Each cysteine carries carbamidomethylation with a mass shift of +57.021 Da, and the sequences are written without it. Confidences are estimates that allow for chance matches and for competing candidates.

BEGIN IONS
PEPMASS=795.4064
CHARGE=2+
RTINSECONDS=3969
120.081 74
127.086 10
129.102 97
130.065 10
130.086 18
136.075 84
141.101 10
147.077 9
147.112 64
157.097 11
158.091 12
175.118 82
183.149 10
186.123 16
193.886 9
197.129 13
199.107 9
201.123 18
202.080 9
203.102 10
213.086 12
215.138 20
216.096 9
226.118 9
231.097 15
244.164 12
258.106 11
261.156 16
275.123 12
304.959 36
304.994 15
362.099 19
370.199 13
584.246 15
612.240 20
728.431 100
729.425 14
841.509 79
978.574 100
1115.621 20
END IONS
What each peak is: [(175.12, "y1"), (728.43, "y6"), (841.51, "y7"), (978.57, "y8"), (1115.62, "y9"), (362.10, "b3"), (612.24, "b5"), (158.09, "y1-NH3"), (584.25, "a5")]
Sequences that fit:
1. DDMIHHLPLLTER [99%]
Modifications: none
Chemical formula: C69H112N20O21S
Cleavages seen: 6 of 12
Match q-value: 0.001
Species: Mus musculus
Stretches of unproven order: D1-M3, P8-E12

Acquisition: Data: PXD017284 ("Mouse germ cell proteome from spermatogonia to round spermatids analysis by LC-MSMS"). The sample under study is from Mus musculus. Proteomic profiling of mouse male germ cells isolated at nine sub-stages of spermatogenesis, from spermatogonia through meiosis to round spermatids. Each sample's peptides were split into five high-pH fractions and each fraction was analysed three times. The sample: material: male germ cells; fraction: fraction 2. The protease used was trypsin. The measurements used Q Exactive HF as the mass spectrometer and HCD for fragmentation.